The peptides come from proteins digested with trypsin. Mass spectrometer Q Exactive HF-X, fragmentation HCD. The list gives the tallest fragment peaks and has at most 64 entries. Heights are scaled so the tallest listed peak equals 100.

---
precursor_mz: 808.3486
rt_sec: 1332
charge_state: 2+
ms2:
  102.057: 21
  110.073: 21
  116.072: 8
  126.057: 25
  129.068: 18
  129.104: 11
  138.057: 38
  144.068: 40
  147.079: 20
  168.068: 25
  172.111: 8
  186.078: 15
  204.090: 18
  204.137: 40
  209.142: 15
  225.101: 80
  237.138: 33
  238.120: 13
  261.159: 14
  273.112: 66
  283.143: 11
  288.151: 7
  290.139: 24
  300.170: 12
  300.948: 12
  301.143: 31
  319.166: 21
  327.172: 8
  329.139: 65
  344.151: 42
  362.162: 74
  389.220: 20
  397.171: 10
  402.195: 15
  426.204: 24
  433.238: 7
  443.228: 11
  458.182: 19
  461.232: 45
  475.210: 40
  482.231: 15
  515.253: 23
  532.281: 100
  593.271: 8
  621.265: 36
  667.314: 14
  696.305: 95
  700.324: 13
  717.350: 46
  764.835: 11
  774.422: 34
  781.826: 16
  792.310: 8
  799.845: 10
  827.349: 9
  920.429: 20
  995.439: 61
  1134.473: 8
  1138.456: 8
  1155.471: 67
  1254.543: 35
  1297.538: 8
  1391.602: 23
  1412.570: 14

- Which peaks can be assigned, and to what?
  Imm-H 110.073
y1-H2O 129.104
y2 204.137
HV-CO internal 209.142
b2 225.101
HV internal 237.138
y3 319.166
b3-H2O 344.151
b3 362.162
HVC[+57.0215] internal 397.171
a4 433.238
b4 461.232
y4 482.231
y5-NH3 593.271
b5 621.265
y6 667.314
y12++ 696.305
y13++ 764.835
precursor-NH3++ 799.845
y7 827.349
y9 995.439
b10 1134.473
y10 1155.471
y11 1254.543
b11 1297.538
y12 1391.602
b12 1412.570

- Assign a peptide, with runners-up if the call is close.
  SHHVC[+57.0215]PAC[+57.0215]GQYDGK
ID confidence: firm

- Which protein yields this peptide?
  Large ribosomal subunit protein bL32 (rpmF, A0A2R8A1C0, Carnobacterium divergens), residues 39 to 52; number of other genes with the same peptide: 1.

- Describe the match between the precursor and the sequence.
  The theoretical value, m/z 808.3406, yields a relative error of +9.8 ppm.